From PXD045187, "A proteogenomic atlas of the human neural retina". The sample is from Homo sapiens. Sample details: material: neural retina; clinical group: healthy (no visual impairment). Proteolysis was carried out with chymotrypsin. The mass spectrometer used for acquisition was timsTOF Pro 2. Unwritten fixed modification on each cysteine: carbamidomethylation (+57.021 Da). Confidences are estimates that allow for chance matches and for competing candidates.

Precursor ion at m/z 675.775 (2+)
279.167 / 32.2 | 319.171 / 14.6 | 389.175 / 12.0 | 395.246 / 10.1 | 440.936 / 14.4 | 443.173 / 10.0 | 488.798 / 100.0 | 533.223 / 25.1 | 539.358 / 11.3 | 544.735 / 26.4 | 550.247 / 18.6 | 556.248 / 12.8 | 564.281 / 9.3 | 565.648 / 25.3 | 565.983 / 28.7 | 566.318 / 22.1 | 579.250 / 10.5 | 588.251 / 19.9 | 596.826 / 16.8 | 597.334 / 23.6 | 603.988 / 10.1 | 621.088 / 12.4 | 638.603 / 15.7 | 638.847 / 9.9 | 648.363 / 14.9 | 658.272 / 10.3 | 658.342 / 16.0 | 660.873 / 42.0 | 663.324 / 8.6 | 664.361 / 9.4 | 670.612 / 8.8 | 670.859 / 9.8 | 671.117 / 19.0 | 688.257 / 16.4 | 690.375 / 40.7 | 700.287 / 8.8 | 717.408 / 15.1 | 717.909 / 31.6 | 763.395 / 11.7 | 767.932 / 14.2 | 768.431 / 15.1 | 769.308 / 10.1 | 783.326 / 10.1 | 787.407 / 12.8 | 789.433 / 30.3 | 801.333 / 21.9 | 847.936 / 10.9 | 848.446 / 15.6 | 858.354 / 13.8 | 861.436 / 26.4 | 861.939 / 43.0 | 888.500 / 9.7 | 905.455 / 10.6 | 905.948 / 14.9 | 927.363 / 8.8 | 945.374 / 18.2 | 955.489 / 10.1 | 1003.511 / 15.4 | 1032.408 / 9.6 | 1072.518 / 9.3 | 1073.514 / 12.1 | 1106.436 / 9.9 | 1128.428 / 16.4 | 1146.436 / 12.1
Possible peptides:
#1 SASPDDDLGSSNW, 90%
PTMs: none; Chemical formula: C55H79N15O25; Calculated monoisotopic mass: 1349.5372 Da; Intensity explained: 16%; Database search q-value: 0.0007; Protein: Small acidic protein (SMAP, O00193); Precursor neutral mass: 1349.535 Da; Residues whose order the peaks leave open: S1-D7
Annotation: 550.247 (y5), 663.324 (y6), 688.257 (b7), 801.333 (b8), 858.354 (b9), 945.374 (b10), 1032.408 (b11), 1146.436 (b12), 533.223 (y5-NH3), 783.326 (b8-H2O), 927.363 (b10-H2O), 1128.428 (b12-H2O)